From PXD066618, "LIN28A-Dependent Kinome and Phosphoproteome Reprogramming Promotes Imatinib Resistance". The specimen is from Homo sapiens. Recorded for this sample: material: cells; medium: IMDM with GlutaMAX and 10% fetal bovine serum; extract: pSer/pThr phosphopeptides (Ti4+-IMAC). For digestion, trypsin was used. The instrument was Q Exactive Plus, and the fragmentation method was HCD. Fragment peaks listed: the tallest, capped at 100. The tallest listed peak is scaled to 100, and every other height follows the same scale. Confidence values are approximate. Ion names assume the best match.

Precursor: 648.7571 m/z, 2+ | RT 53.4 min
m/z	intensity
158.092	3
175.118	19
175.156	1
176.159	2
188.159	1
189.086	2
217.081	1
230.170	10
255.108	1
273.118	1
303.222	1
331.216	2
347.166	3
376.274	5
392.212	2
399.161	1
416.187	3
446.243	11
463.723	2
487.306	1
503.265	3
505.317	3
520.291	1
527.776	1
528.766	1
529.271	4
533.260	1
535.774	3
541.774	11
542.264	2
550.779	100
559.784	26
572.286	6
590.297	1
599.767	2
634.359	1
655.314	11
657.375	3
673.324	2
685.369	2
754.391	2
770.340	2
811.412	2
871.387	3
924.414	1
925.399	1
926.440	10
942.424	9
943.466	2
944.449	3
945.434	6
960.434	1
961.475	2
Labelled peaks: 175.118 -> y1, 446.243 -> b2, 230.170 -> tag ion, 572.286 -> b4-H3PO4, 529.271 -> y5-H3PO4, 416.187 -> y4-H3PO4, 503.265 -> b3, 158.092 -> y1-NH3, 347.166 -> y3, 331.216 -> b1, 685.369 -> b5-H3PO4, 599.767 -> precursor-H3PO4^2+, 273.118 -> y2-NH3, 303.222 -> a1
Sequence: [+229.1629]-TDGS[+79.9663]IS[+79.9663]GDR
Conf.: confident
PTMs: a TMT 6/10/11-plex tag on the N-terminus, phosphorylation on S4 and phosphorylation on S6
Formula: C42[13C]4H80N13[15N]O25P2
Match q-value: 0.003
Organism: Homo sapiens
Measured neutral mass: 1295.500 Da
Order taken from the database: S4-S6, G7-D8